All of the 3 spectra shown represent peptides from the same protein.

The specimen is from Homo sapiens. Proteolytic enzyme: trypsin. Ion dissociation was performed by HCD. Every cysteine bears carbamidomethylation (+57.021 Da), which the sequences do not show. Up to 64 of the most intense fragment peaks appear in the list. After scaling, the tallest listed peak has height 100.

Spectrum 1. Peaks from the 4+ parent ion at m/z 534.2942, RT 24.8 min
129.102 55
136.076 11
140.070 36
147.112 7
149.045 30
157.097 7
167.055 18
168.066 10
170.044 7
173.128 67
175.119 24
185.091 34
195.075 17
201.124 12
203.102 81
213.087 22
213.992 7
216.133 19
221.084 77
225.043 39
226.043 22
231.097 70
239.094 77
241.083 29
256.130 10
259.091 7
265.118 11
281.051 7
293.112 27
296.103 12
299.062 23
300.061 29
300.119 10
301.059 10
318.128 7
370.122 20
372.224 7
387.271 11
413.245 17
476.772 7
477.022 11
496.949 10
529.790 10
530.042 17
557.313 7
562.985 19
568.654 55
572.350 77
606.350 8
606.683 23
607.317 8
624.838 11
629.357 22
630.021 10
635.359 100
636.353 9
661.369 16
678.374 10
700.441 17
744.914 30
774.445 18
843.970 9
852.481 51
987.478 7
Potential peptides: {"TESISKTNRQTSTKGQVLR": "99%"}
Peak assignments: 635.359 (y17 3+); 203.102 (a2); 572.350 (y5); 231.097 (b2); 568.654 (y15 3+); 852.481 (y15 2+); 744.914 (y13 2+); 175.119 (y1); 213.087 (b2-H2O); 530.042 (precursor-NH3 4+); 700.441 (y6); 387.271 (y3); 477.022 (y17 4+ iso1); 300.119 (b3-H2O); 496.949 (y13 3+); 529.790 (precursor-H2O 4+); 678.374 (y18 3+); 843.970 (y15-NH3 2+); 606.350 (y16 3+); 318.128 (b3); 476.772 (y17 4+)

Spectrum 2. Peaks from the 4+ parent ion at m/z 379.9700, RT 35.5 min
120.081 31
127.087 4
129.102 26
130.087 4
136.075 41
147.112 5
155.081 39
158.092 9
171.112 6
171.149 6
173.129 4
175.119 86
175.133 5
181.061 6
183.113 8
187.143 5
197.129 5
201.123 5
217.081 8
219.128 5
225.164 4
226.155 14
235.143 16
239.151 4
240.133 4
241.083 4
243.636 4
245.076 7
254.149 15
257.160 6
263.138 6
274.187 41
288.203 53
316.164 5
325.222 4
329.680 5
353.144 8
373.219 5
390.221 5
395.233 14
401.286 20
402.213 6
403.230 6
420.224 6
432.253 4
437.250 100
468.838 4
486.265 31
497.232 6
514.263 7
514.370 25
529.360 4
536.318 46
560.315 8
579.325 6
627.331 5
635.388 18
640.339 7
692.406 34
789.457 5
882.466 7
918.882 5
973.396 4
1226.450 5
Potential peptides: {"KQEQLTPGVVYVR": "90%"}
Peak assignments: 437.250 (y3); 175.119 (y1); 536.318 (y4); 274.187 (y2); 136.075 (imm Y); 155.081 (int. PG); 692.406 (y6); 486.265 (a4); 635.388 (y5); 235.143 (int. VY-CO); 254.149 (int. PGV); 395.233 (y7 2+); 158.092 (y1-NH3); 882.466 (b8); 514.263 (b4); 257.160 (b2); 420.224 (y3-NH3); 497.232 (b4-NH3); 263.138 (int. VY); 219.128 (y3 2+); 789.457 (y7); 127.087 (int. PG-CO); 239.151 (b2-H2O); 240.133 (b2-NH3)

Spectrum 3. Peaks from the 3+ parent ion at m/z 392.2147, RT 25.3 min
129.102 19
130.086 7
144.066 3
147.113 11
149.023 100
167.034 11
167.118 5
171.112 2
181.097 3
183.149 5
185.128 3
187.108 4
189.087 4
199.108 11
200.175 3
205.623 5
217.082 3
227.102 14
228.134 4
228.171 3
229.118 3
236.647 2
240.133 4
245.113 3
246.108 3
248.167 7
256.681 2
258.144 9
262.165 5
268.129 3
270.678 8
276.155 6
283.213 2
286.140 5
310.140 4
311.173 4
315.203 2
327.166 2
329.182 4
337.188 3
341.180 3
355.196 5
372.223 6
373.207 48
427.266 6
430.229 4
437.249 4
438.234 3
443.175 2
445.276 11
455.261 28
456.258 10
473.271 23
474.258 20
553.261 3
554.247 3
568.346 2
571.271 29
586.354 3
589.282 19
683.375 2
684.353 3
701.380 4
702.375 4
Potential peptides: {"KVSGTLDTPEK": "99%"}
Peak assignments: 373.207 (y3); 571.271 (y5-H2O); 455.261 (b5-H2O); 473.271 (b5); 474.258 (y4); 589.282 (y5); 129.102 (y1-H2O); 227.102 (int. PE); 147.113 (y1); 445.276 (a5); 199.108 (int. TP); 258.144 (y2-H2O); 130.086 (y1-NH3); 372.223 (b4); 276.155 (y2); 355.196 (b4-NH3); 286.140 (y5-H2O 2+); 189.087 (int. DT-CO); 187.108 (y3 2+); 701.380 (b7); 228.134 (b5-H2O 2+); 228.171 (b2); 217.082 (int. DT); 586.354 (b6); 684.353 (b7-NH3); 200.175 (a2); 181.097 (int. TP-H2O); 246.108 (int. SGT); 229.118 (y4-NH3 2+); 171.112 (int. TP-CO); 315.203 (b3); 568.346 (b6-H2O); 443.175 (int. DTPE); 683.375 (b7-H2O)

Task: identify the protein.
MKI67 FHA domain-interacting nucleolar phosphoprotein (NIFK, Q9BYG3).

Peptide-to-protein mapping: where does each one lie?
KQEQLTPGVVYVR (38-50), TESISKTNRQTSTKGQVLR (193-211), KVSGTLDTPEK (216-226).

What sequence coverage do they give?
15% of the protein: 43 of 293 residues.